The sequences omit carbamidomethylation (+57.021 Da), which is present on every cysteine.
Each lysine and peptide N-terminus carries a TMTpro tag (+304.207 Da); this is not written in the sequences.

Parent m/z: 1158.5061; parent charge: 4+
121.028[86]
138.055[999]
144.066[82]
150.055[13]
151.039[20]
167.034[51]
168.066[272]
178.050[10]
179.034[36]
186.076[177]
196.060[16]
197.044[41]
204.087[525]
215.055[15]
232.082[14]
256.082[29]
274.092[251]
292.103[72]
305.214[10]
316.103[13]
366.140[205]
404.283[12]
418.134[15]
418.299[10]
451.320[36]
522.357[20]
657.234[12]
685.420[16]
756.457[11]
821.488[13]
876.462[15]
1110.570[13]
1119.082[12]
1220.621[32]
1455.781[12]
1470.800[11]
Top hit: VDLEDFENNTAYAK carrying about 2394 Da of N-glycan of unsettled composition (90%)
Neutral mass: 4629.995 Da
Ion assignments: HexNAc fragment oxonium = 138.055, HexNAc fragment oxonium = 144.066, HexNAc-2H2O oxonium = 168.066, HexNAc-H2O oxonium = 186.076, HexNAc oxonium = 204.087, intact tag = 305.214, HexHexNAc oxonium = 366.140, b1 = 404.283, y1 = 451.320, y2 = 522.357, y3 = 685.420, y4 = 756.457, b5 = 876.462, Y0++ = 1119.082, Y1++ = 1220.621

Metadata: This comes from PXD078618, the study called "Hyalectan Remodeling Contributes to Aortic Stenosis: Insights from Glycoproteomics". The sample was obtained from Homo sapiens. Recorded for this sample: material: aortic valve leaflet; extract: guanidine HCl extract, glycopeptide enriched (HILIC-Z); multiplexed groups: control valve, noncalcified and calcified regions of diseased valve, pooled reference. The peptides result from digestion with trypsin. The spectra come from Orbitrap Ascend, and fragmentation was by HCD.